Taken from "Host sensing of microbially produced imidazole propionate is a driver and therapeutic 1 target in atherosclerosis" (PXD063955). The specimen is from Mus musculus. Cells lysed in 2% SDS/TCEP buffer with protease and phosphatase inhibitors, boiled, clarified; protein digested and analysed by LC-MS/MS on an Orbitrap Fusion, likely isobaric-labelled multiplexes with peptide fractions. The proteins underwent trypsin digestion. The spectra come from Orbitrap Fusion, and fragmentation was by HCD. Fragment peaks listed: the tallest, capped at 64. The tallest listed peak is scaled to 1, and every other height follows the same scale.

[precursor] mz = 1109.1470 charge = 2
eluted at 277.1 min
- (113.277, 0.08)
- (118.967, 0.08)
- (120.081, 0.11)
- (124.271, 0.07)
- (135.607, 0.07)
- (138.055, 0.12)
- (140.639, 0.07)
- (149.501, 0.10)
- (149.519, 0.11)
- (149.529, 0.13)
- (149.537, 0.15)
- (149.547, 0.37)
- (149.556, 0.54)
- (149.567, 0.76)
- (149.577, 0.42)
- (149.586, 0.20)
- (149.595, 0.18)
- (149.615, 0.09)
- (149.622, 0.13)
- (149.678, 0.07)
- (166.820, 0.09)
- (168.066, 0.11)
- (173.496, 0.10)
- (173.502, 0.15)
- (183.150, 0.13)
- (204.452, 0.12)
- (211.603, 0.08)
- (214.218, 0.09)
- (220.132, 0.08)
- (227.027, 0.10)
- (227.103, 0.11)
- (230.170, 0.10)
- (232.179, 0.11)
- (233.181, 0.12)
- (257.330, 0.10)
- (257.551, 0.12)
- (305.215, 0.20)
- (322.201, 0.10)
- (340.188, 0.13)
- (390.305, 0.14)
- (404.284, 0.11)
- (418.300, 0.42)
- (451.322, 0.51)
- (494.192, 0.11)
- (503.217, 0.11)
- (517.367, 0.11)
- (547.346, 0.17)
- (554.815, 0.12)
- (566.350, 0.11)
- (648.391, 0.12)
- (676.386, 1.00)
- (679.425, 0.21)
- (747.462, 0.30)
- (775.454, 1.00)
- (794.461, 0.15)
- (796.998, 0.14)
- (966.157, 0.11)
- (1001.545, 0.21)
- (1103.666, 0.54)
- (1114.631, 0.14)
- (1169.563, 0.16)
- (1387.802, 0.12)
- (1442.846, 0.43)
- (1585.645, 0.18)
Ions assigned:
- 305.22: intact tag
- 340.19: PEL internal
- 390.31: a1
- 418.30: b1
- 451.32: y1
- 547.35: b2
- 566.35: y2
- 648.39: a3
- 676.39: b3
- 747.46: a4
- 775.45: b4
- 794.46: y4
- 1001.55: b6
- 1103.67: y7
- 1114.63: b7
- 1442.85: y10
Ranked matches:
1. [TMTpro]-IEEVPELPLVVEDK[TMTpro] | 99%
Modified residues: a TMTpro tag on the N-terminus and a TMTpro tag on K14
Calculated mass: 2216.2801 Da
Precursor error: -0.3 ppm
Cleavages seen: 9 of 13
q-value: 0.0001
From protein: Large ribosomal subunit protein uL4 (Rpl4, Q9D8E6)
Precursor neutral mass: 2216.279 Da